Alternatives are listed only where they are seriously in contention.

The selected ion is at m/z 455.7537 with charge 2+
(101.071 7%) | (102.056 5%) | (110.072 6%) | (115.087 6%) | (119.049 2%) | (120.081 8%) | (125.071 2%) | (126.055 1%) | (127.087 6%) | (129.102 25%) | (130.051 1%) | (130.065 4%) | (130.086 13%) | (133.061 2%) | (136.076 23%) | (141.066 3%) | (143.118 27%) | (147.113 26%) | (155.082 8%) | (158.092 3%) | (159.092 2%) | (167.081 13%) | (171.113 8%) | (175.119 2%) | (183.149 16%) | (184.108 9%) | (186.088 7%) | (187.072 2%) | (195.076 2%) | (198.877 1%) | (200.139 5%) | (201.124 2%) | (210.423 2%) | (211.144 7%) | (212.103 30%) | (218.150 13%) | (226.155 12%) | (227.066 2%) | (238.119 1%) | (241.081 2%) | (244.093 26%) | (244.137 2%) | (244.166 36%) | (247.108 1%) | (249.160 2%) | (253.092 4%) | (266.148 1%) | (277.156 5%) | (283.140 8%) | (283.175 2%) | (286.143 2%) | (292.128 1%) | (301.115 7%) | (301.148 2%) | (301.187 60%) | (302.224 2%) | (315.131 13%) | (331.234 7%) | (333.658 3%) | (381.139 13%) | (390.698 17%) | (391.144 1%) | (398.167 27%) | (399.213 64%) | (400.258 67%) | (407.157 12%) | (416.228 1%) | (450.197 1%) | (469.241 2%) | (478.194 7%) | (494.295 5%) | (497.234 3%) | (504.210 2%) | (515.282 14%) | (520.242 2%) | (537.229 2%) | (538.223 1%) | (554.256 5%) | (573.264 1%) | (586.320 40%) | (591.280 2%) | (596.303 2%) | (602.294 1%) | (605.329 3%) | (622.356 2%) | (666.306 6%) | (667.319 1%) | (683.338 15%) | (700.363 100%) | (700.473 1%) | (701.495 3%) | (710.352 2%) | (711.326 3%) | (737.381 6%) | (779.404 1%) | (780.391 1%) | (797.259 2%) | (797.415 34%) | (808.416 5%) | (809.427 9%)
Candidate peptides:
- LPNADVGPK | 99%
Modifications: none; Elemental formula: C40H67N11O13; Theoretical neutral mass: 909.4920 Da; Precursor error: +0.9 ppm; Explained intensity: 67%; Source protein: Plant heme peroxidase family profile domain-containing protein (PHATR_13244, B5Y3E9); Protein positions: 105-113; Order not shown by the fragments: none
Peaks accounted for: 127.087 (int. GP-CO), 129.102 (y1-H2O), 130.086 (y1-NH3), 147.113 (y1), 155.082 (int. GP), 158.092 (int. NA-CO), 183.149 (a2), 184.108 (int. PN-CO), 186.088 (int. NA), 187.072 (int. AD), 211.144 (b2), 212.103 (int. PN), 226.155 (y2-H2O), 244.166 (y2), 283.140 (int. PNA), 283.175 (y3-H2O), 301.115 (int. NAD), 301.187 (y3), 390.698 (y8-NH3(2+)), 398.167 (int. PNAD), 399.213 (y8(2+)), 400.258 (y4), 497.234 (int. PNADV), 515.282 (y5), 554.256 (int. PNADVG), 586.320 (y6), 683.338 (y7-NH3), 700.363 (y7), 779.404 (y8-H2O), 780.391 (y8-NH3), 797.415 (y8)

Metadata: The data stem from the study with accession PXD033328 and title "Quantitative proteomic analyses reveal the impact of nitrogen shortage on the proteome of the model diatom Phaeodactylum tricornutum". The sample was obtained from Phaeodactylum tricornutum. Sample conditions: strain: Pt1 CCMP2561; material: cells; time: 7 days. The digestion used trypsin. The fragmentation method was HCD, and the measurements were made on Q Exactive HF.